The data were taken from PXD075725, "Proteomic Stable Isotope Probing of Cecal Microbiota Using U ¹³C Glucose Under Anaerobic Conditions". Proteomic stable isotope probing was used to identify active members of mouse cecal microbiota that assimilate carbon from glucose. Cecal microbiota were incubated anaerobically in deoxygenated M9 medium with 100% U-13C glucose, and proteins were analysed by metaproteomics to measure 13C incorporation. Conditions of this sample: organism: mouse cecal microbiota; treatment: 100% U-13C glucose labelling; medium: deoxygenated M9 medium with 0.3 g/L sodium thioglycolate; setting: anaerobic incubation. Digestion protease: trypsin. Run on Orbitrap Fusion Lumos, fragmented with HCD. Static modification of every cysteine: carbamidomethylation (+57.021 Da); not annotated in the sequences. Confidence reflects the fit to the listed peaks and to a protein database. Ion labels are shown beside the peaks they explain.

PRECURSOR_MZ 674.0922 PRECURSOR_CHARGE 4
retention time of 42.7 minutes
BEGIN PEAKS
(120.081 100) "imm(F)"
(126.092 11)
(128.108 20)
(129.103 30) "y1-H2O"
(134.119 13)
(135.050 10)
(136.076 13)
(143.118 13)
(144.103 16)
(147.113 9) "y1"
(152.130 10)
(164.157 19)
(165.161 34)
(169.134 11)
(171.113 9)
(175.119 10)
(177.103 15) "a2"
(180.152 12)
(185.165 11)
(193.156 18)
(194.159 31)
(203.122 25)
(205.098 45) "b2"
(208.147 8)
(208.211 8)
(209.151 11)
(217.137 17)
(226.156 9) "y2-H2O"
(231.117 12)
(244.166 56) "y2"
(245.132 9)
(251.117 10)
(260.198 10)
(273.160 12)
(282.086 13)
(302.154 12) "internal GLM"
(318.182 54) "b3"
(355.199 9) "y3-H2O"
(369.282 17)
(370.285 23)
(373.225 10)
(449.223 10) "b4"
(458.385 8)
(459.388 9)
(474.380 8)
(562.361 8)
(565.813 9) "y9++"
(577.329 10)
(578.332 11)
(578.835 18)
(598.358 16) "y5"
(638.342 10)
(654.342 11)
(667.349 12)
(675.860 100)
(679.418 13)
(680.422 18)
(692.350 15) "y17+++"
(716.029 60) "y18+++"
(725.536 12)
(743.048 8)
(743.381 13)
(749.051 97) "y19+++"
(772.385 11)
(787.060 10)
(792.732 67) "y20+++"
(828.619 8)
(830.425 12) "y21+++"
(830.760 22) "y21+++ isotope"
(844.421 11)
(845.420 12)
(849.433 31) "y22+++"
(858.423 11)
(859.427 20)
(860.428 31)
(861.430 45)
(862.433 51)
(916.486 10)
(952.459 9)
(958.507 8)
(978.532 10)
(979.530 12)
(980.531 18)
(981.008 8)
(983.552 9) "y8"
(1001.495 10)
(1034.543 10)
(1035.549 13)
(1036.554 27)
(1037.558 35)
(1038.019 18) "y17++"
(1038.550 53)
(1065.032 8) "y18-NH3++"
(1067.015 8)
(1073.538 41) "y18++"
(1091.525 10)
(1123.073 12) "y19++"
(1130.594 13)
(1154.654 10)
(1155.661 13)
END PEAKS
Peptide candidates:
  FGLMVADENDKITEFQEKPKEPK - 0.99
Error: -0.8 ppm
Bonds covered: 11 of 22
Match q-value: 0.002
Measured neutral mass: 2692.340 Da